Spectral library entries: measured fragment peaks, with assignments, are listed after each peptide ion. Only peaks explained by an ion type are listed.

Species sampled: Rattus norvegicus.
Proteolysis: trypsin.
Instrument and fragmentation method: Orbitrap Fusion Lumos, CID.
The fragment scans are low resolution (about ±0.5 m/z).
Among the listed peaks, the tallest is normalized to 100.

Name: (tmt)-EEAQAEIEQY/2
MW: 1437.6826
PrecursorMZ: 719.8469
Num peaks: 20
292.1 5 y2-H2O+
293.1 6 y2-NH3+
310.2 10 y2+
421.2 9 y3-H2O+
439.1 16 y3+
535.2 2 y4-NH3+
552.2 15 y4+
559.3 5 b3+
681.2 7 y5+
687.4 16 b4+
688.5 2 b4+ 13C
710.8 21 p-H2O++
752.3 6 y6+
758.3 16 b5+
887.4 64 b6+
888.5 3 b6+ 13C
1000.5 100 b7+
1001.7 3 b7+ 13C
1129.6 44 b8+
1130.6 3 b8+ 13C
How sure: 0.99

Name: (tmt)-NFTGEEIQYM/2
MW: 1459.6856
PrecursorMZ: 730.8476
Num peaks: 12
313.1 33 y2+
423.2 11 y3-H2O+
441.1 16 y3+
491.3 7 b2+
564.4 8 a3+
683.3 8 y5+
721.7 33 p-H2O++
778.4 10 b5+
907.5 29 b6+
970.4 6 y8+
1020.6 49 b7+
1148.6 100 b8+
How sure: 0.99

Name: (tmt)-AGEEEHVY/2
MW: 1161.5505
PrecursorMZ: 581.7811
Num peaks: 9
281.2 2 y2+
441.7 100 b6++
487.2 3 b3+
491.3 62 b7++
547.2 3 y4+
572.7 17 p-H2O++
616.3 7 b4+
745.4 16 b5+
882.4 10 b6+
How sure: 0.98

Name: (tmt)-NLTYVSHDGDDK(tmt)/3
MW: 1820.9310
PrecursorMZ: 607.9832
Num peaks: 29
376.3 26 y1+
458.3 47 y6++
491.3 32 y2+
492.5 12 y2+ 13C
501.6 38 y7++
513.8 23 b7-H2O++
522.8 20 b7++
540.3 8 b3-H2O+
551.3 11 y8++
571.2 9 b8-H2O++
580.3 100 b8++
602.0 63 p-H2O+++
663.3 66 y4+
664.4 8 y4+ 13C
666.3 35 b10++
721.4 31 b4+
722.4 7 b4+ 13C
724.0 27 b11++
778.4 73 y5+
779.3 17 y5+ 13C
792.5 6 a5+
820.5 49 b5+
821.4 9 b5+ 13C
889.5 16 b6-H2O+
890.4 7 b6-H2O+ 13C
907.5 45 b6+
908.4 13 b6+ 13C
915.5 11 y6+
1002.5 9 y7+
How sure: 0.99

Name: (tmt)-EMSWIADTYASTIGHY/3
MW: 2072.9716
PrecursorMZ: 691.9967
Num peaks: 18
319.2 17 y2+
376.3 42 y3+
489.3 22 y4+
582.4 31 b8++
590.4 21 y5+
655.0 72 b9-H2O++
656.3 31 y12++
663.9 21 b9++
677.6 49 y6+
678.4 17 y6+ 13C
699.5 25 b10++
742.9 17 b11++
748.4 33 y7+
763.3 19 b4+
841.0 57 b13-H2O++
878.5 50 b14++
911.4 14 y8+
947.2 100 b15++
How sure: 0.99